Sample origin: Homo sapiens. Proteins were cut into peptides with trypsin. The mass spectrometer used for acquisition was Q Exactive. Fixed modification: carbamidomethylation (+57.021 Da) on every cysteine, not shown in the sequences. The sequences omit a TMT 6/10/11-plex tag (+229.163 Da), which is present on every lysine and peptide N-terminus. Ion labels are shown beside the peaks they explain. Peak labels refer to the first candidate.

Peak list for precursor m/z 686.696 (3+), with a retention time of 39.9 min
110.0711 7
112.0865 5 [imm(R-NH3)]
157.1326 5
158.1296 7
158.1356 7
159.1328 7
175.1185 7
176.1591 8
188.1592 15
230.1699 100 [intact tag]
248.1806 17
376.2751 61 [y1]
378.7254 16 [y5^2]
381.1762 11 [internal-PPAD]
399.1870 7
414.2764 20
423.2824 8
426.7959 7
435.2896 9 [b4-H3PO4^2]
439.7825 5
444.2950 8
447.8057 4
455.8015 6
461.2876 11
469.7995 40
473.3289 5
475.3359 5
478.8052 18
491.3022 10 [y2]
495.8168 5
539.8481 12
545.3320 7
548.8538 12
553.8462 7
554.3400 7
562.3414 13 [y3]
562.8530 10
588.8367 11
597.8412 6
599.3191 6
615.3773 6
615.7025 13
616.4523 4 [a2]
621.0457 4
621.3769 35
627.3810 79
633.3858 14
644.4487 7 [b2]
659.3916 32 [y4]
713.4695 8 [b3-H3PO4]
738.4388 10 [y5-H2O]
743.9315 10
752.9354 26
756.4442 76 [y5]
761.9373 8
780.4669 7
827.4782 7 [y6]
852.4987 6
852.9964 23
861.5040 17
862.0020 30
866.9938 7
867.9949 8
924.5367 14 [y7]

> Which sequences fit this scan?
1) GKS[Phospho]RS[Phospho]PAPPADK - 0.99

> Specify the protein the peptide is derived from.
Nuclear receptor corepressor 2 (NCOR2, Q9Y618), residues 1021 to 1032.

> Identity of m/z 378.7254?
What appears at m/z 378.7254 is y5^2, namely the last 5 residues (PPADK), charge 2+.

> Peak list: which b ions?
b2.

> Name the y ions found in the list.
y1, y2, y3, y4, y5, y6 and y7.